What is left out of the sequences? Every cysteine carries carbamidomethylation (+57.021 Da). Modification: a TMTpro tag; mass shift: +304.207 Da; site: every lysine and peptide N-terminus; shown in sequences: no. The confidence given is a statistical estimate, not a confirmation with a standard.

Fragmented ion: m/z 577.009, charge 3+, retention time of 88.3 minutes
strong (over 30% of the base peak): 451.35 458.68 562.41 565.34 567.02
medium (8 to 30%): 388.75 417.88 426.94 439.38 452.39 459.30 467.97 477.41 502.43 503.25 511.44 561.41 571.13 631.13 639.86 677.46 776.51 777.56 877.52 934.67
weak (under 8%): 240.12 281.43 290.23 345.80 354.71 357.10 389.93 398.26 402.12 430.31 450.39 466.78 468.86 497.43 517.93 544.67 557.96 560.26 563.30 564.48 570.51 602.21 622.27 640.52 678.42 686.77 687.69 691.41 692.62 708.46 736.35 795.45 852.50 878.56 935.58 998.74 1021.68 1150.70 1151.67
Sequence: SVSVVTGSEQK
Probability correct: 99%
Chemical formula: C62[13C]14H131N15[15N]4O25; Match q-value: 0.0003; Protein match: Centrosomal protein of 131 kDa (CEP131, Q9UPN4); Location: 45-55; Observed mass: 1728.005 Da; Order taken from the database: S1-S3
Fragment assignments: 354.71 y(3)^2 | 388.75 b(5)^2 | 398.26 y(4)^2 | 417.88 y(5)-H2O^2 | 426.94 y(5)^2 | 430.31 b(6)-H2O^2 | 439.38 b(6)^2 | 451.35 y(1) | 452.39 y(1) 13C | 458.68 b(7)-H2O^2 | 467.97 b(7)^2 | 477.41 y(6)^2 | 502.43 b(8)-H2O^2 | 511.44 b(8)^2 | 561.41 y(2)-H2O | 562.41 y(2)-NH3 | 563.30 y(2)-NH3 13C | 567.02 b(9)-H2O^2 | 571.13 precursor-H2O^3 | 631.13 b(10)-H2O^2 | 639.86 b(10)^2 | 677.46 b(4) | 678.42 b(4) 13C | 691.41 y(3)-NH3 | 708.46 y(3) | 776.51 b(5) | 777.56 b(5) 13C | 795.45 y(4) | 852.50 y(5) | 877.52 b(6) | 878.56 b(6) 13C | 934.67 b(7) | 1021.68 b(8) | 1150.70 b(9) | 1151.67 y(8)

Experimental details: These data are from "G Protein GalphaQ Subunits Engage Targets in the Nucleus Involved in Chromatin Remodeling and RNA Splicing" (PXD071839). Source species: Homo sapiens. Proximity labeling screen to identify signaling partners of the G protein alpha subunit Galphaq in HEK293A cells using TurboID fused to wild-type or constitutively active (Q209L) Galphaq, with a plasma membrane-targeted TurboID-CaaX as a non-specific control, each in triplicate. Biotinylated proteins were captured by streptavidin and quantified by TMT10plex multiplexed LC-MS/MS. The sample: strain: HEK293A; material: cells; extract: streptavidin pulldown of biotinylated proteins; multiplexed conditions: Galphaq(Q209L)-TurboID, Galphaq(wild type)-TurboID, TurboID-CaaX control. Proteins were proteolysed with trypsin. The measurements used Orbitrap Fusion as the mass spectrometer and CID for fragmentation. Fragments were measured at unit resolution, so match them within 0.5 m/z.